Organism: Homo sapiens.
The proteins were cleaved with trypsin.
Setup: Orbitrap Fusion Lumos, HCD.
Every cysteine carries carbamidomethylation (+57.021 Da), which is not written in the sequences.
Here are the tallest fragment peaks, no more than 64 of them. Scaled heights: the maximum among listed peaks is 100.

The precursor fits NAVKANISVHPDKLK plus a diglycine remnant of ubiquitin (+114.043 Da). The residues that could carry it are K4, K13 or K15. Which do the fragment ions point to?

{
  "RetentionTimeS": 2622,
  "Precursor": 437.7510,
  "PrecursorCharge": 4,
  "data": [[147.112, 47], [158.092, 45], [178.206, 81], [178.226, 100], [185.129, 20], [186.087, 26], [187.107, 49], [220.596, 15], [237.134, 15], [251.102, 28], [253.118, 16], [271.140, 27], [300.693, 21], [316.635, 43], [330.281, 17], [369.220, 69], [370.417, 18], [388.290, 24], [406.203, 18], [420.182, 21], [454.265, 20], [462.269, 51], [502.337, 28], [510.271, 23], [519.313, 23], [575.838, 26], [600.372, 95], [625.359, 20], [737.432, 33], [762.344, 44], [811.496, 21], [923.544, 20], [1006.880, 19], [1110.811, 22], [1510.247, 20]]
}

y6++ at 369.220, y8++ at 462.269 and y5 at 600.372 can be matched with the modification on K4, but not with it on K13. Ion(s) y6++ at 369.220, y8++ at 462.269 and y5 at 600.372: match for K4, no match for K15. The modification sits at K4, so the peptide is NAVK(gg)ANISVHPDKLK.

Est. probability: 0.99
Fragment assignments: 600.372 [y5], 369.220 [y6++], 462.269 [y8++], 187.107 [internal SV], 147.112 [y1], 158.092 [a2], 737.432 [y6], 186.087 [b2], 575.838 [y10++], 388.290 [y3], 510.271 [b4-NH3], 300.693 [y5++], 454.265 [internal PDKL], 923.544 [y8], 237.134 [internal VH]